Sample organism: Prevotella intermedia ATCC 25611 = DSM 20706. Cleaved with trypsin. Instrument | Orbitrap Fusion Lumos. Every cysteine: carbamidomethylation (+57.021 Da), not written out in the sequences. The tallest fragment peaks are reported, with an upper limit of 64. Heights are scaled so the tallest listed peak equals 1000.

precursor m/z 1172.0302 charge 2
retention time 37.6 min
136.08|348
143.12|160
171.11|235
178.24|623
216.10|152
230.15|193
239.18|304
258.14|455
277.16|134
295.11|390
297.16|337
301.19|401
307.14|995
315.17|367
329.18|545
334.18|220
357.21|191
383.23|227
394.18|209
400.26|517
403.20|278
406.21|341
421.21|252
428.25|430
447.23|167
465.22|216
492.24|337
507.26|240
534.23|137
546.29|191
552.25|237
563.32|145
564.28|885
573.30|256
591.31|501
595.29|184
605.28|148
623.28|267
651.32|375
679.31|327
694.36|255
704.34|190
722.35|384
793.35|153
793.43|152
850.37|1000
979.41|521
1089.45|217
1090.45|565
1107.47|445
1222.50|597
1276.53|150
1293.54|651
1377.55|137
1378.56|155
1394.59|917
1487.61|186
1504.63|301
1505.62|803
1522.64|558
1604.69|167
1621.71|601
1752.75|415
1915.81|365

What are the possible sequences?
VASGIYMVQTADQEGNN(deam)GTVCK [secure, 99%]

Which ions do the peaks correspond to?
[(136.08, "imm(Y)"), (143.12, "a(2)"), (171.11, "b(2)"), (216.10, "ASG internal"), (230.15, "a(3)"), (258.14, "b(3)"), (277.16, "IY internal"), (295.11, "YM internal"), (297.16, "b(4)-H2O"), (307.14, "y(2)"), (315.17, "b(4)"), (329.18, "VQT internal"), (334.18, "GIY internal"), (394.18, "YMV internal"), (400.26, "a(5)"), (406.21, "y(3)"), (421.21, "SGIY internal"), (428.25, "b(5)"), (465.22, "GIYM internal"), (507.26, "y(4)"), (563.32, "a(6)"), (564.28, "y(5)"), (573.30, "b(6)-H2O"), (591.31, "b(6)"), (679.31, "y(6)"), (694.36, "a(7)"), (704.34, "b(7)-H2O"), (722.35, "b(7)"), (793.35, "y(7)"), (850.37, "y(8)"), (979.41, "y(9)"), (1089.45, "y(10)-H2O"), (1090.45, "y(10)-NH3"), (1107.47, "y(10)"), (1222.50, "y(11)"), (1293.54, "y(12)"), (1377.55, "y(13)-NH3"), (1378.56, "y(13)-NH3+i"), (1394.59, "y(13)"), (1504.63, "y(14)-H2O"), (1505.62, "y(14)-NH3"), (1522.64, "y(14)"), (1604.69, "y(15)-NH3"), (1621.71, "y(15)"), (1752.75, "y(16)"), (1915.81, "y(17)")]